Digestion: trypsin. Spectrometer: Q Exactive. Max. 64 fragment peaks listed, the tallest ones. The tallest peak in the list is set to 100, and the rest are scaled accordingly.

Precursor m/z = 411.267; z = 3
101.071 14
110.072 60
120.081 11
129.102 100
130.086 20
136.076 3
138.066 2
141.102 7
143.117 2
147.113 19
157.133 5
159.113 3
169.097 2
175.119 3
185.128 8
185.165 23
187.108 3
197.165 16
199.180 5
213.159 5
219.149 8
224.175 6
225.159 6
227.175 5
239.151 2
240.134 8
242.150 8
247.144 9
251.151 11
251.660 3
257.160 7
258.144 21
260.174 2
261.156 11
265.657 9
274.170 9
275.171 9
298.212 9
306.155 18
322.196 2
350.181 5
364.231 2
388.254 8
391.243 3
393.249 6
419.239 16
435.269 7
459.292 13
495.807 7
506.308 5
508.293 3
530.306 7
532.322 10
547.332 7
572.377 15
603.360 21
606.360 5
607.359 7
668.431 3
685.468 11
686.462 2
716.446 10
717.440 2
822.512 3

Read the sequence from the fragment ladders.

Precursor m/z = 411.267, charge = 3+, neutral mass = 1230.779 Da.

y ladder as read from the C-terminus, with water plus a proton (19.018) as the base:
y1 147.113: +128.095 = K
y2 275.171: +128.058 = Q
y3 388.254: +113.083 = L/I
y4 459.292: +71.038 = A
y5 572.377: +113.085 = L/I
y6 685.468: +113.091 = L/I
y7 822.512: +137.044 = H
Subtract the last y ion from the whole peptide (MH+): 409.27 = an unresolved gap

Sequence with mass gaps: <409.27>HLLALQK. I and L are not distinguished.

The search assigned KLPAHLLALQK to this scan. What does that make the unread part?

KLPA weighs 409.269, for the gap of 409.27.
The peptide's calculated mass is 1230.781 Da.

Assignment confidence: high
Fragment annotation:
y1: 147.113
y2: 275.171
y3: 388.254
y4: 459.292
y5: 572.377
y6: 685.468
y7: 822.512
y9^2: 495.807
b5: 547.332
b5^2: 274.170
y1-H2O: 129.102
y1-NH3: 130.086
y2-H2O: 257.160
y2-NH3: 258.144
y6-NH3: 668.431
b2-H2O: 224.175
b2-NH3: 225.159
b4-NH3: 393.249
b5-NH3: 530.306
b5-NH3^2: 265.657
b6-NH3^2: 322.196
int. LLA: 298.212
int. PAH: 306.155
int. HLL: 364.231
int. LPAH: 419.239
int. AHLL: 435.269
int. PAHLL: 532.322
int. PAHLLA: 603.360
Q immonium: 101.071
H immonium: 110.072